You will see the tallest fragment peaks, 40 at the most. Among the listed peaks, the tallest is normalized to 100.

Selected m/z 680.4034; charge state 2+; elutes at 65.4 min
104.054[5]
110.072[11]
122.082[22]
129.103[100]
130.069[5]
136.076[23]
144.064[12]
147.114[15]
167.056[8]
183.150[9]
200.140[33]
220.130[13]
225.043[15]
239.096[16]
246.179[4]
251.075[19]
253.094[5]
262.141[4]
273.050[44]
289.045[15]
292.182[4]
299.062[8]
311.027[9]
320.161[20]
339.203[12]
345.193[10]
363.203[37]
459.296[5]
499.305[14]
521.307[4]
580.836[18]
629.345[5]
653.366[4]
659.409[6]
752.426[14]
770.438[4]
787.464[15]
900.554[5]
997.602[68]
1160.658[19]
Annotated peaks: 147.114 = y1 +K, 246.179 = y2 +V, 459.296 = y4 +NV, 659.409 = y6 +SI, 787.464 = y7 +Q, 900.554 = y8 +I, 997.602 = y9 +P, 499.305 = y9^2+, 1160.658 = y10 +Y, 580.836 = y10^2+, 200.140 = b2 +AK, 363.203 = b3 +Y, 129.103 = y1-H2O, 770.438 = y7-NH3, 345.193 = b3-H2O, 339.203 = internal-PIQ, 653.366 = internal-PIQSIN, 136.076 = Y immonium
Proposed sequence: AKYPIQSINVVK (confidence 99%)
PTMs: none | Chemical formula: C63H106N16O17 | Monoisotopic mass: 1358.7922 Da | Error: +0.0 ppm | Explained intensity: 59% | Bond coverage: 8 of 11 | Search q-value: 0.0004 | Neutral mass: 1358.792 Da

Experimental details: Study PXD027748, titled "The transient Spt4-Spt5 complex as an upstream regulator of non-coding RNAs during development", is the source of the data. Organism(s): Paramecium tetraurelia. Recorded for this sample: material: whole-cell extract; time: beginning of sexual cycle (meiosis); medium: WGP medium, then starved; extract: anti-FLAG immunoprecipitate. The peptides result from digestion with trypsin. Instrument of acquisition: Q Exactive.